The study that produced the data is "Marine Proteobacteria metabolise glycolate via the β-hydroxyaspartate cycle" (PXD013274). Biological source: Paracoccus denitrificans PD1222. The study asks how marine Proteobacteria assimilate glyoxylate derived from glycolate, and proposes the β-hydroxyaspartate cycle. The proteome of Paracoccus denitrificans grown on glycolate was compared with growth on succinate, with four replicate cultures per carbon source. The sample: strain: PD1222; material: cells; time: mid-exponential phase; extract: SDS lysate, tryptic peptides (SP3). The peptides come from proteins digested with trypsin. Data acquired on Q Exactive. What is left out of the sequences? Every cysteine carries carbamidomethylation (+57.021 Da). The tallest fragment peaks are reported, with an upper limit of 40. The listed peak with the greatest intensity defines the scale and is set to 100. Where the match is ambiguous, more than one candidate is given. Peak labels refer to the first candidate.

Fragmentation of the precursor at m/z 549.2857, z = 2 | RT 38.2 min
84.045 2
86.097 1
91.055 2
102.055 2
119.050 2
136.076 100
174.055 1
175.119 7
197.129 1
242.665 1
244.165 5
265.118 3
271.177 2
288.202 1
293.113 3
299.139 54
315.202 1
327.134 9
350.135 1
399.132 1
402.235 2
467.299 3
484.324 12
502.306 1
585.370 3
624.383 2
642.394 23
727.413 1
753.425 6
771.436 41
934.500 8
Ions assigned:
m/z 84.045: imm E-H2O
m/z 86.097: imm L/I
m/z 102.055: imm E
m/z 136.076: imm Y
m/z 175.119: y1+
m/z 197.129: PV internal
m/z 242.665: y4++
m/z 265.118: YE-CO internal
m/z 271.177: y2-NH3+
m/z 288.202: y2+
m/z 293.113: YE internal
m/z 299.139: a2+
m/z 327.134: b2+
m/z 350.135: YEG internal
m/z 467.299: y4-NH3+
m/z 484.324: y4+
m/z 585.370: y5+
m/z 624.383: y6-H2O+
m/z 642.394: y6+
m/z 753.425: y7-H2O+
m/z 771.436: y7+
m/z 934.500: y8+
Call: YYEGTPVIR [99%]
PTMs: none | Chemical formula: C51H76N12O15 | Mass error: +1.4 ppm | Intensity explained: 95% | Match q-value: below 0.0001 | Source protein: Small ribosomal subunit protein uS8 (rpsH, A1B041) | Position in protein: 67-75 | Protein's organism: Paracoccus denitrificans | Precursor neutral mass: 1096.557 Da